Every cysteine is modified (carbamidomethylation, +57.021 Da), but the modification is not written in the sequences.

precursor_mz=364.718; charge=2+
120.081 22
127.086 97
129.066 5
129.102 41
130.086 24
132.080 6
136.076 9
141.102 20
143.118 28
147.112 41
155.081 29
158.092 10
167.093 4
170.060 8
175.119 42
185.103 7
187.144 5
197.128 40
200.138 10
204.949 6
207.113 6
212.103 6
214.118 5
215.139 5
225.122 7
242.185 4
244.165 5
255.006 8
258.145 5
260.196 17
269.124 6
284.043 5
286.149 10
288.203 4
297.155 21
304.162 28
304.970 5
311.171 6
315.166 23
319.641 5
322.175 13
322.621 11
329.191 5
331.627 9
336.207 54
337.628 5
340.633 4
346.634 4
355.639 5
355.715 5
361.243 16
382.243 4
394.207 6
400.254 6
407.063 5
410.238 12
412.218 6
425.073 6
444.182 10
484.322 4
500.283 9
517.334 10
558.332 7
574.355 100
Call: GPGGVTIK - 99%
Modifications: none
Molecular formula: C32H57N9O10
Monoisotopic mass: 727.4228 Da
Neutral mass: 727.421 Da
Annotation: a2 (127.086), y1-H2O (129.102), y1-NH3 (130.086), y1 (147.112), b2 (155.081), internal TI-CO (187.144), internal TI-H2O (197.128), b3 (212.103), internal GGV (214.118), internal TI (215.139), y2-H2O (242.185), internal GVT (258.145), y2 (260.196), b4 (269.124), internal PGGV (311.171), internal GGVT (315.166), y7++ (336.207), precursor-H2O++ (355.715), y3 (361.243), internal PGGVT (412.218), y5 (517.334), y6 (574.355)

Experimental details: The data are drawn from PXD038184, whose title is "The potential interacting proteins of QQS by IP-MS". The sample is from Arabidopsis thaliana. Sample details: material: anthers; time: flower stage 12-15; extract: immunoprecipitate. Digest: trypsin. The spectra come from LTQ, and fragmentation was by HCD.